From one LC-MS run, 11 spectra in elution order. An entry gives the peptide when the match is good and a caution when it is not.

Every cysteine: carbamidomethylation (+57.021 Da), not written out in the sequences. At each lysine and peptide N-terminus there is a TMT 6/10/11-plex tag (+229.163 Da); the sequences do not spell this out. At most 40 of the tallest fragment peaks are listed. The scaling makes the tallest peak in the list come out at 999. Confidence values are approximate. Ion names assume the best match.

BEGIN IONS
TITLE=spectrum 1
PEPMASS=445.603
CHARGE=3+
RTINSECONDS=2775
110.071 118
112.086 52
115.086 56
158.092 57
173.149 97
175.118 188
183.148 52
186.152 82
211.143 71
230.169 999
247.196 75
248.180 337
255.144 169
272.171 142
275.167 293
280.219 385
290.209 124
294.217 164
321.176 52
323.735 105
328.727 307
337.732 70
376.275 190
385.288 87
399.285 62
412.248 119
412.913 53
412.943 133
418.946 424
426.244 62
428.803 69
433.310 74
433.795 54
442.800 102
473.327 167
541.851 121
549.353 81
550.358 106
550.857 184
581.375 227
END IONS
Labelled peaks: 112.086 imm. R-NH3; 158.092 y(1)-NH3; 175.118 y(1); 230.169 cleaved tag; 255.144 y(2)-NH3; 272.171 y(2); 294.217 b(1)²⁺; 328.727 b(2)-H3PO4²⁺; 412.943 precursor-H3PO4³⁺; 426.244 b(3)²⁺; 433.795 b(4)-H3PO4²⁺; 581.375 y(5)
Peptide call: KS[Phospho]PLVPR (0.95)
Protein match: Lysine-specific demethylase 5A (KDM5A, P29375)
Protein's organism: Homo sapiens
Residues whose order the peaks leave open: L4-V5

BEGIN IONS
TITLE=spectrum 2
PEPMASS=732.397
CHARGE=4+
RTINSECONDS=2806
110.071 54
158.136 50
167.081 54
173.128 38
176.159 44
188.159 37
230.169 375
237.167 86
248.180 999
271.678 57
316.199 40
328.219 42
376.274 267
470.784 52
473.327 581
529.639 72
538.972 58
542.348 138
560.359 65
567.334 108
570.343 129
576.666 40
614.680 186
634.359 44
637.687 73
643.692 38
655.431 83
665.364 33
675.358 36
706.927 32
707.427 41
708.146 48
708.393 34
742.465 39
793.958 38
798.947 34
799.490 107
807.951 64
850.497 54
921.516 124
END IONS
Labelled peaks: none
Peptide call: unidentified

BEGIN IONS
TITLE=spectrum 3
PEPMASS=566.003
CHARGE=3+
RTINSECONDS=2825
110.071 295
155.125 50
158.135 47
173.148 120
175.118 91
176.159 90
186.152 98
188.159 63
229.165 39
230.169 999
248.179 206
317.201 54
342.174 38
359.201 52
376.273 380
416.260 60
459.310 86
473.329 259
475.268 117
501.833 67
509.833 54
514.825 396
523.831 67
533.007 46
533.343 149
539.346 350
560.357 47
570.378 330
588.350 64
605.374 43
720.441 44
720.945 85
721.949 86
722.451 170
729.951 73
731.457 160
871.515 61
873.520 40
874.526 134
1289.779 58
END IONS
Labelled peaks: 230.169 cleaved tag; 317.201 b(1); 376.273 y(1); 473.329 y(2); 475.268 b(3); 514.825 b(6)-H3PO4²⁺; 533.343 precursor-H3PO4³⁺; 560.357 a(4); 570.378 y(3); 588.350 b(4)
Peptide call: SGTLKT[Phospho]PPK (0.80)

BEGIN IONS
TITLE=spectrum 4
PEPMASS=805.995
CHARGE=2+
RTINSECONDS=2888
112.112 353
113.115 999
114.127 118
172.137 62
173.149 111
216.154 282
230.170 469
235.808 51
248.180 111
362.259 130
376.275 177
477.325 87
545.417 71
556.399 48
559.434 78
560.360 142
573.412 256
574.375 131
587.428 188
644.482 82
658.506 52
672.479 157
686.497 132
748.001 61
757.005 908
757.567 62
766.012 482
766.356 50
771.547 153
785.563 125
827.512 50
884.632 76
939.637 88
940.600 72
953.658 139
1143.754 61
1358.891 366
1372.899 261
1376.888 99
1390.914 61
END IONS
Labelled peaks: none
Peptide call: none found

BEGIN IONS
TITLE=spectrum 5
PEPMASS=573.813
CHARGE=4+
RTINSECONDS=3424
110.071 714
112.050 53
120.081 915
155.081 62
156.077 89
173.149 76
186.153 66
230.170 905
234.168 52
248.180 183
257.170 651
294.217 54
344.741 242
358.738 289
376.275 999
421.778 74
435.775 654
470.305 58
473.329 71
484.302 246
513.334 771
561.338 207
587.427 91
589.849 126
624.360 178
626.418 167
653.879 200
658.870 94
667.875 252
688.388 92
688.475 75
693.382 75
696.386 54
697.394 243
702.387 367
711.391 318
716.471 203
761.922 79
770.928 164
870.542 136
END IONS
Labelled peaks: none
Peptide call: none found

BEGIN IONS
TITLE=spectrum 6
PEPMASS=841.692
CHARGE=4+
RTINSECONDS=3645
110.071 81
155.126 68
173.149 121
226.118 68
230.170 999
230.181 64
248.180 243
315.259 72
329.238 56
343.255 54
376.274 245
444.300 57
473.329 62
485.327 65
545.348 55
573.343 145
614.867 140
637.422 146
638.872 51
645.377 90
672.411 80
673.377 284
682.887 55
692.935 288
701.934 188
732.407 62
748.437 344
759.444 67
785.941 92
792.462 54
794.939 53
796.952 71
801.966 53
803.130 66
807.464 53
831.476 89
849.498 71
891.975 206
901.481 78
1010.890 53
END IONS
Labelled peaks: none
Peptide call: unassigned

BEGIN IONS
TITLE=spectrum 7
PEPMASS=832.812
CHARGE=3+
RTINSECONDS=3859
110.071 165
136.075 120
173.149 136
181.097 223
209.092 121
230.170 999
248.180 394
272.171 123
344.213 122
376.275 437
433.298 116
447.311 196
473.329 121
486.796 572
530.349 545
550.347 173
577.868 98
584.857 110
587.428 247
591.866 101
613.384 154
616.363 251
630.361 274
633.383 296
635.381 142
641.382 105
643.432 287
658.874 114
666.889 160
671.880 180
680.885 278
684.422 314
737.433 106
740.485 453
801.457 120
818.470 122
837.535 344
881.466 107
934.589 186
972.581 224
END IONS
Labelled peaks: none
Peptide call: unknown

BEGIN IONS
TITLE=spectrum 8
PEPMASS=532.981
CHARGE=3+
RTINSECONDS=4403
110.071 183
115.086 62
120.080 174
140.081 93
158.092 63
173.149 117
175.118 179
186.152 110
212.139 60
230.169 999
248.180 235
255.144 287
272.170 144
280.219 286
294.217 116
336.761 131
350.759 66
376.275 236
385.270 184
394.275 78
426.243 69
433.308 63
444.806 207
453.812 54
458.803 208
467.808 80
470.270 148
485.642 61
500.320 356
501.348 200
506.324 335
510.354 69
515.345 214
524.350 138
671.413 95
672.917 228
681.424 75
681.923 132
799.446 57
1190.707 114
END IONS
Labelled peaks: 120.080 imm. F; 158.092 y(1)-NH3; 175.118 y(1); 230.169 cleaved tag; 255.144 y(2)-NH3; 272.170 y(2); 294.217 b(1)²⁺; 350.759 b(2)²⁺; 385.270 b(3)-H3PO4²⁺; 458.803 b(4)-H3PO4²⁺; 470.270 y(4); 500.320 precursor-H3PO4³⁺; 515.345 b(5)-H3PO4²⁺; 799.446 y(7)-H3PO4
Peptide call: KLS[Phospho]FLPTPR (0.85); KLSFLPT[Phospho]PR (0.10)
These differ only in where the modification sits.
Protein match: Peroxisome proliferator-activated receptor gamma coactivator-related protein 1 (PPRC1, Q5VV67)
Protein's organism: Homo sapiens
Residues whose order the peaks leave open: S3-L5, P6-T7

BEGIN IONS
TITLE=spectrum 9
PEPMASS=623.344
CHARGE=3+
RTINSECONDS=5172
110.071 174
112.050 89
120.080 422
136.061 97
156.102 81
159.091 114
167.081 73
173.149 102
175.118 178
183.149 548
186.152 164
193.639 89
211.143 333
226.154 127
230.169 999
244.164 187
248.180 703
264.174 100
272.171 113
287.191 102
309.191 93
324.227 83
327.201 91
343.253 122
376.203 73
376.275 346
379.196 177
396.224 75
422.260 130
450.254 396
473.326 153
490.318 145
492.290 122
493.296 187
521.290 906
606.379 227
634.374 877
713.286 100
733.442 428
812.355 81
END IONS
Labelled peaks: none
Peptide call: no confident match

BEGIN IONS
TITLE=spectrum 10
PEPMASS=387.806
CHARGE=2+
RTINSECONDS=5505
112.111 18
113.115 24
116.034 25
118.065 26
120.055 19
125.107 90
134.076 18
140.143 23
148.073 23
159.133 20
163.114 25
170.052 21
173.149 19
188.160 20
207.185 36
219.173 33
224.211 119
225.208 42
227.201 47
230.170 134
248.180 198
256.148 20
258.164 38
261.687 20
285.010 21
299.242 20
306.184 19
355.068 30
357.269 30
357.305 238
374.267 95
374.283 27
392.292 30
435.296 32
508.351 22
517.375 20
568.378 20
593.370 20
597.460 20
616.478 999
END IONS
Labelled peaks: none
Peptide call: unknown

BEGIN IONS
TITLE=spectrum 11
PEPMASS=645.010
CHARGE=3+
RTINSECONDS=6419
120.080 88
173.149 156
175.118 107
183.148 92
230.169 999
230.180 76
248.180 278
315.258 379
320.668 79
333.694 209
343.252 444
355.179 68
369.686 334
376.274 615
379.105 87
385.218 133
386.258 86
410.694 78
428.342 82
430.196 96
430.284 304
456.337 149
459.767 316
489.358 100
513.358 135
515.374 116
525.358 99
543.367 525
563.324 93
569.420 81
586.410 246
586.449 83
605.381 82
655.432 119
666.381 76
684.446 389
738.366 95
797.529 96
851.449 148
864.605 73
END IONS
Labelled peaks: none
Peptide call: unidentified

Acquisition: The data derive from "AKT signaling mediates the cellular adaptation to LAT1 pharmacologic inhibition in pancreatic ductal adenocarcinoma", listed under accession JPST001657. Material from Homo sapiens was analysed. Cleavage enzyme: trypsin. Which instrument? Q Exactive.